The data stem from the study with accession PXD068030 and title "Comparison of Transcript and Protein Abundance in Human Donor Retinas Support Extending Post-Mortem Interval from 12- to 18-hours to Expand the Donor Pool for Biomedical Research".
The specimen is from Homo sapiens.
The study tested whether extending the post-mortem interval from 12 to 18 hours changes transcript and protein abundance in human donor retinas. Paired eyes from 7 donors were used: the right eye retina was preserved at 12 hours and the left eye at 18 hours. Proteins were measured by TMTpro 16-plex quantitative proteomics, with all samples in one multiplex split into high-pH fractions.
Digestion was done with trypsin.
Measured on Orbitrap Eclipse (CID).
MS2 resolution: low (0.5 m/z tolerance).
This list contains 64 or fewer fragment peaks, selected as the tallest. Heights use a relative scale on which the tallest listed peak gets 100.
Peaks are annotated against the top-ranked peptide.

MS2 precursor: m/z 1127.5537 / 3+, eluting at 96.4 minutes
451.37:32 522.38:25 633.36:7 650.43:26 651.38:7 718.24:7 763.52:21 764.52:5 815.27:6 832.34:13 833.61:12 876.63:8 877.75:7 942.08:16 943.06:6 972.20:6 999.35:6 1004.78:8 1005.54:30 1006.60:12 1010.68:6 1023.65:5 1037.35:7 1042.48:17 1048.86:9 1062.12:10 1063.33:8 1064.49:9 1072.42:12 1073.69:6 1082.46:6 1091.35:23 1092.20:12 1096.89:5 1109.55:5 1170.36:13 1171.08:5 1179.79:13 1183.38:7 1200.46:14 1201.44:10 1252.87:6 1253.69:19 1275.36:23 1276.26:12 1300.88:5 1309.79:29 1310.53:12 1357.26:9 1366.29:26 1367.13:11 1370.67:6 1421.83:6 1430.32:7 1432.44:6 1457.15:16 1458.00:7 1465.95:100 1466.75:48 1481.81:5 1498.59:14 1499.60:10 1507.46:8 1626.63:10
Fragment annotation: 451.37: y1 | 522.38: y2 | 650.43: y3 | 763.52: y4 | 876.63: y5 | 1005.54: y6 | 1481.81: y10 | 942.08: y14++ | 1091.35: y17++ | 1170.36: y19++ | 1275.36: y21++ | 718.24: b6 | 832.34: b7 | 1042.48: b9 | 1200.46: b11 | 1370.67: b13 | 1498.59: b14 | 1626.63: b16 | 1309.79: b24++ | 1366.29: b25++ | 1430.32: b26++ | 1465.95: b27++ | 633.36: y3-NH3 | 815.27: b7-NH3 | 1179.79: b22-H2O++ | 1357.26: b25-H2O++ | 1457.15: b27-H2O++ or b27-NH3++ | 651.38: y3 13C | 764.52: y4 13C | 1006.60: y6 13C | 1201.44: b11 13C | 1499.60: b14 13C
Call: C[Carbamidomethyl]DQDAQNPLSAGLQGAC[Carbamidomethyl]LM[Oxidation]ETVELLQAK[TMTpro] (0.99)
Molecular formula: C134[13C]7H235N37[15N]2O50S3
Calculated mass: 3379.6383 Da
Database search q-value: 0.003
Source protein: Dynactin subunit 2 (DCTN2, Q13561)
Position in protein: 240-267
Organism: Homo sapiens
Measured neutral mass: 3379.639 Da